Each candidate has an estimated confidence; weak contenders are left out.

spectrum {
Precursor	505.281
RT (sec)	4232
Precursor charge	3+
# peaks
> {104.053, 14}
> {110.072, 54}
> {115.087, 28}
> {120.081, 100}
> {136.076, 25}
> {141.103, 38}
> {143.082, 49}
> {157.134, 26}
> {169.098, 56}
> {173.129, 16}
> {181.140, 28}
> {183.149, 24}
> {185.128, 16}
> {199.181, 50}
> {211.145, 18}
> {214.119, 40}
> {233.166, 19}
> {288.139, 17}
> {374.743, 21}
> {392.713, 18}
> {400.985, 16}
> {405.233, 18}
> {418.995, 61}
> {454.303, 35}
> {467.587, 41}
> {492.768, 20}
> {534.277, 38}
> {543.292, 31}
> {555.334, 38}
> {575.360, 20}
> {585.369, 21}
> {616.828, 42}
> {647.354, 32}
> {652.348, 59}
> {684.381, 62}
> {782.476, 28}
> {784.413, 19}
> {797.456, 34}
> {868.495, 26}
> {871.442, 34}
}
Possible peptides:
1. LPAFTLSHLESHR[Label:13C(6)] (confidence 99%)
Molecular formula: C62[13C]6H106N20O19
Calculated monoisotopic mass: 1512.8144 Da
Protein match: BOS complex subunit NCLN (NCLN, Q969V3)
Protein positions: 380-392
Taxon: Homo sapiens
Observed mass: 1512.821 Da
Peak labels:
y1	181.140
y3	405.233
y4	534.277
y5	647.354
y6	784.413
y6++	392.713
y7	871.442
y8++	492.768
y9++	543.292
y10++	616.828
y11++	652.348
y12+++	467.587
b2	211.145
a2	183.149
int. PA-CO	141.103
int. PA	169.098
immonium H	110.072
immonium F	120.081

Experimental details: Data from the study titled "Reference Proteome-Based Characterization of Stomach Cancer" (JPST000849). Source species: Homo sapiens. Recorded for this sample: strain: SNU-1; material: cells; health: stomach cancer; fraction: fraction 7. Cleavage enzyme: trypsin. Instrument: Q Exactive; fragmentation: HCD.